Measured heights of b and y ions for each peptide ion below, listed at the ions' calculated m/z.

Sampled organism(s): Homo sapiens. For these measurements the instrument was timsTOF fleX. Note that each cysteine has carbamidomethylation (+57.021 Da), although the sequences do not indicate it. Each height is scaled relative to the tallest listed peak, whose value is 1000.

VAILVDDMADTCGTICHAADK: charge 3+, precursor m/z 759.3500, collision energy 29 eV
284.197 147 [b3]
397.281 775 [b4]
496.349 178 [b5]
566.747 351 [y10^2+]
611.376 183 [b6]
617.271 414 [y11^2+]
674.785 309 [y12^2+]
701.304 309 [y6]
710.303 482 [y13^2+]
726.403 204 [b7]
833.337 47 [y15^2+]
890.850 1000 [y16^2+]
940.385 508 [y17^2+]
972.457 52 [y9]
996.927 414 [y18^2+]
1053.469 372 [y19^2+]
1088.987 325 [y20^2+]
1233.535 372 [y11]
1419.599 361 [y13]

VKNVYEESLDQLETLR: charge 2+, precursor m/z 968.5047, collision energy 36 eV
288.203 972 [y2]
441.282 986 [b4]
518.293 1000 [y4]
604.345 859 [b5]
631.377 718 [y5]
733.388 747 [b6]
862.430 747 [b7]
874.463 578 [y7]
949.463 803 [b8]
1203.622 563 [y10]
1332.664 282 [y11]
1418.716 732 [b12]
1547.759 634 [b13]

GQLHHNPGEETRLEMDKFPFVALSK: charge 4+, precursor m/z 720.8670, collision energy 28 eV
344.170 79 [b6^2+]
347.229 544 [y3]
381.231 737 [y7^2+]
421.207 562 [b8^2+]
436.230 562 [b4]
454.766 421 [y8^2+]
485.728 456 [b9^2+]
517.334 412 [y5]
518.813 1000 [y9^2+]
573.289 412 [b5]
664.403 579 [y6]
687.332 500 [b6]
706.368 219 [y12^2+]
761.456 772 [y7]
841.406 518 [b8]
865.407 526 [b15^2+]
908.524 474 [y8]
922.921 290 [b16^2+]
956.006 456 [y16^2+]
970.449 395 [b9]
986.968 474 [b17^2+]
1060.503 614 [b18^2+]